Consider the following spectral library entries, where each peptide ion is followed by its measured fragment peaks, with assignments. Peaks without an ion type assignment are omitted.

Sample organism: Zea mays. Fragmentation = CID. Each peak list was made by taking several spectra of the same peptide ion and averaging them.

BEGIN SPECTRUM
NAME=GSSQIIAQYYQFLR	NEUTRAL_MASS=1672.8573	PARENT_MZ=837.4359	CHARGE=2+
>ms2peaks
360.143	0.287 = b4
445.227	0.221 = a5
456.201	0.202 = b5-17
473.228	0.594 = b5
563.319	0.279 = y4
568.302	0.257 = b6-18
586.310	0.349 = b6
726.382	0.357 = y5
785.404	0.178 = b8
889.445	0.368 = y6
948.469	0.137 = b9
1017.501	0.518 = y7
1088.538	1.000 = y8
1201.617	0.497 = y9
1314.703	0.116 = y10
END SPECTRUM
How sure: confident

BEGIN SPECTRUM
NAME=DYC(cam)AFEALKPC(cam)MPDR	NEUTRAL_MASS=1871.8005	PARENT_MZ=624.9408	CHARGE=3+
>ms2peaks
251.097	0.237 = a2
419.185	0.078 = AFEA internal
439.121	0.138 = b3
452.205	0.090 = y7^2
532.236	0.086 = y13^3
608.786	0.307 = y10^2
678.257	0.079 = y5
682.319	0.545 = y11^2
717.836	0.649 = y12^2
775.312	1.000 = y6
797.850	0.666 = y13^2
903.403	0.189 = y7
1016.488	0.093 = y8
END SPECTRUM
How sure: confident